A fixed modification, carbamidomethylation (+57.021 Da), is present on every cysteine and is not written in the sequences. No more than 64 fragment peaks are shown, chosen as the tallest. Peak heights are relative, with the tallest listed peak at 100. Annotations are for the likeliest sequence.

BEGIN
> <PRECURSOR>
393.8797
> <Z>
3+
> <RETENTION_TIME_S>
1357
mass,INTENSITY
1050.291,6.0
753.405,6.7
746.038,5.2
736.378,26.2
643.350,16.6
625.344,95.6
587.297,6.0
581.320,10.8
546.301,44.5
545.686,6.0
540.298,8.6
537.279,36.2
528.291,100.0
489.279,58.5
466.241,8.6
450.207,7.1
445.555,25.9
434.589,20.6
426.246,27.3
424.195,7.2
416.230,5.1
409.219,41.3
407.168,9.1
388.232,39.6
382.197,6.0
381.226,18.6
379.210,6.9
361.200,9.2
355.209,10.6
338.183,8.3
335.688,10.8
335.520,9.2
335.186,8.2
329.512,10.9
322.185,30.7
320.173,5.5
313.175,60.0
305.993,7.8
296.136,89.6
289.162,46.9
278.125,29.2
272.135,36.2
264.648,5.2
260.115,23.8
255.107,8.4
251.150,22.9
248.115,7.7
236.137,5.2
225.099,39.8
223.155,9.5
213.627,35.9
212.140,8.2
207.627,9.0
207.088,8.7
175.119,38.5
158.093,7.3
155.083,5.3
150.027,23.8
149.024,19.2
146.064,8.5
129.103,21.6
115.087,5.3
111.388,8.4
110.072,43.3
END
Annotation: 175.12: y1, 289.16: y2, 388.23: y3, 489.28: y4, 546.30: y5, 643.35: y6, 296.14: b3, 409.22: b4, 537.28: b5, 158.09: y1-NH3, 272.14: y2-NH3, 236.14: y4-H2O++, 528.29: y5-H2O, 264.65: y5-H2O++, 625.34: y6-H2O, 313.18: y6-H2O++, 753.41: y7-H2O, 278.13: b3-H2O, 381.23: a4, 155.08: PG internal, 207.09: SH-H2O internal, 223.16: HI-CO internal, 225.10: SH internal, 251.15: HI internal, 320.17: SHI-H2O internal, 338.18: SHI internal, 379.21: HIQ internal, 466.24: SHIQ internal, 110.07: H immonium
Best hit: ASHIQPGTVNR (99%)
Modifications: none
Theoretical neutral mass: 1178.6156 Da
Bond coverage: 8 of 10
Source protein: Transcriptional repressor p66-beta (GATAD2B, Q8WXI9)
Residues: 321-331
Protein's organism: Homo sapiens
Measured neutral mass: 1178.617 Da
Residues whose order the peaks leave open: A1-H3

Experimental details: Source organism: Homo sapiens. MS/MS fragmentation: HCD.